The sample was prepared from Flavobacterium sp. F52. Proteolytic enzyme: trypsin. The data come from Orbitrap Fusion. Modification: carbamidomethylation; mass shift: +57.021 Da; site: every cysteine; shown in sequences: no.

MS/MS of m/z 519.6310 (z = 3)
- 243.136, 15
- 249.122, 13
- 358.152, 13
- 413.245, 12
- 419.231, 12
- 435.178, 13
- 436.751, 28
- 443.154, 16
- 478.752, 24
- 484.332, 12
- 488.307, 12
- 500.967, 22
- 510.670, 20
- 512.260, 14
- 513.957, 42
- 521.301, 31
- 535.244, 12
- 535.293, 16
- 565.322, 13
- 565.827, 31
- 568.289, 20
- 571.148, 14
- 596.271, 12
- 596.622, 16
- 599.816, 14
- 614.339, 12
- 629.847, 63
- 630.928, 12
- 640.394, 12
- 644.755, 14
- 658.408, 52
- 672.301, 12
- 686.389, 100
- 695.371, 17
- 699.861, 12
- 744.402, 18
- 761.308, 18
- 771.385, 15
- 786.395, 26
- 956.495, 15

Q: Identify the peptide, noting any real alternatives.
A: GKLEKDDLGLIEVK
Probability correct: 0.99

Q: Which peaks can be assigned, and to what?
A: 488.307 = y4, 658.408 = y6, 565.322 = y10^2, 629.847 = y11^2, 686.389 = y12^2, 786.395 = b7, 956.495 = b9, 478.752 = b9^2, 535.293 = b10^2, 640.394 = y6-18, 513.957 = prec-17^3

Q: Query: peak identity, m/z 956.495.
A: m/z 956.495 is b9: the first 9 residues (GKLEKDDLG), charge 1+.

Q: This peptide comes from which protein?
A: DEAD/DEAH box helicase (NU08_3871, A0A444VTZ8, Flavobacterium anhuiense), residues 390 to 403; the same sequence is also encoded elsewhere (other genes: 2).

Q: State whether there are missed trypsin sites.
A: Yes; the enzyme missed 2, after K2 and K5.